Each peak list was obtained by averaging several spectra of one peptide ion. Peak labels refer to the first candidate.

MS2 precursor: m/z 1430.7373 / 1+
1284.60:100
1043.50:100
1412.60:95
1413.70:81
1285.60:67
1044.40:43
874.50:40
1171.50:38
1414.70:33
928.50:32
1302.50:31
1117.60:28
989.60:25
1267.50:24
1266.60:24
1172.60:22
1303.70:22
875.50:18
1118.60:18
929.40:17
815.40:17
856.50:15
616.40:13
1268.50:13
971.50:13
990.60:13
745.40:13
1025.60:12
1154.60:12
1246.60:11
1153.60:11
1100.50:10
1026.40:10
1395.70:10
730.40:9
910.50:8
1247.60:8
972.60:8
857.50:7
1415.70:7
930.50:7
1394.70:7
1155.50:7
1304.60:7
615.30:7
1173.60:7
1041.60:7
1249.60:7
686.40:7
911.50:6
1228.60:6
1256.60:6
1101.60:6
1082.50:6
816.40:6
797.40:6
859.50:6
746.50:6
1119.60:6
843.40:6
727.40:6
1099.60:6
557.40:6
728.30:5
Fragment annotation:
- y_5+, 616.40
- y_6+, 745.40
- y_7+, 874.50
- y_8+, 989.60
- y_9+, 1117.60
- y_10+, 1246.60
- b_7+, 815.40
- b_8+, 928.50
- b_9+, 1043.50
- b_10+, 1171.50
- b_11+, 1284.60
- y_7-H2O+, 856.50
- y_8-H2O+, 971.50
- b_7-H2O+, 797.40
- b_8-H2O+, 910.50
- b_9-H2O+, 1025.60
- b_10-H2O+, 1153.60
- b_11-H2O+, 1266.60
- y_6+ 13C, 746.50
- b_7+ 13C, 816.40
- y_7-H2O+ 13C, 857.50
- y_7+ 13C, 875.50
- b_8+ 13C, 929.40
- y_8-H2O+ 13C, 972.60
- y_8+ 13C, 990.60
- b_9-H2O+ 13C, 1026.40
- b_9+ 13C, 1044.40
- y_9+ 13C, 1118.60
- b_10+ 13C, 1172.60
- y_10+ 13C, 1247.60
- b_11-H2O+ 13C, 1267.50
- b_11+ 13C, 1285.60
Plausible peptides:
1) IAEKDEEIDQLK, probability 0.99
Elemental formula: C61H103N15O24
Calculated mass: 1429.7300 Da
Bond coverage: 10 of 11
Protein: Myosin-4 (Myh4, Q29RW1)
Residues: 1580-1591
Protein's organism: Rattus norvegicus
Order not shown by the fragments: I1-A2

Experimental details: The analysed material came from Rattus norvegicus. Fragmentation method: CID. The fragment scans are low resolution (about ±0.5 m/z).